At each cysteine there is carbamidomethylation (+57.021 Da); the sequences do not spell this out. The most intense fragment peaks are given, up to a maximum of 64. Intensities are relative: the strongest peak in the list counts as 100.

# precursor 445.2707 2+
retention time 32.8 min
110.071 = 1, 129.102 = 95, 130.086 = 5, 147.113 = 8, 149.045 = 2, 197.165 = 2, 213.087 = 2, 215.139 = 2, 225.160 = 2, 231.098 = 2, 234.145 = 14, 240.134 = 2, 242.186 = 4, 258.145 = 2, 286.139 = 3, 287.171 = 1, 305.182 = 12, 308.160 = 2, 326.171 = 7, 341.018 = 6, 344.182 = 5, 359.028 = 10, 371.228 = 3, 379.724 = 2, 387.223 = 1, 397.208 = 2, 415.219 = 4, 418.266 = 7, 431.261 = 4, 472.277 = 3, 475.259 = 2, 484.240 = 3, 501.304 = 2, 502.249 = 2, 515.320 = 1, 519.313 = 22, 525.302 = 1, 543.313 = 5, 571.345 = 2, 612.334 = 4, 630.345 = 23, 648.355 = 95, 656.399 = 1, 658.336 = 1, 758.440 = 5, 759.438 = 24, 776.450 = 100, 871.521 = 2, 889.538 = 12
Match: IKETLASK (prob. 99%)
Elemental formula: C39H72N10O13 | Theoretical neutral mass: 888.5280 Da | Error: -1.3 ppm | Share of listed intensity explained: 85% | Backbone bonds with an ion: 7 of 7 | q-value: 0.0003 | Observed mass: 888.527 Da | Stretches of unproven order: none
Interpreted peaks: y1-H2O 129.102 | y1-NH3 130.086 | y1 147.113 | internal ET-H2O 213.087 | internal TL 215.139 | b2-NH3 225.160 | internal ET 231.098 | y2 234.145 | internal KE-H2O 240.134 | b2 242.186 | internal KE 258.145 | y3-H2O 287.171 | y3 305.182 | internal ETL-H2O 326.171 | internal ETL 344.182 | b3 371.228 | y7-H2O^2 379.724 | internal ETLA 415.219 | y4 418.266 | b4 472.277 | y5-H2O 501.304 | y5 519.313 | y6-H2O 630.345 | y6 648.355 | b6 656.399 | y7-H2O 758.440 | y7 776.450 | parent 889.538

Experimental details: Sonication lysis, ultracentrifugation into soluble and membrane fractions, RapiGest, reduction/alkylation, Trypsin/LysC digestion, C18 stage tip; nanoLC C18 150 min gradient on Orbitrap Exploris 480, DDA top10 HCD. Enzyme: trypsin. Instrument of acquisition: Orbitrap Exploris 480.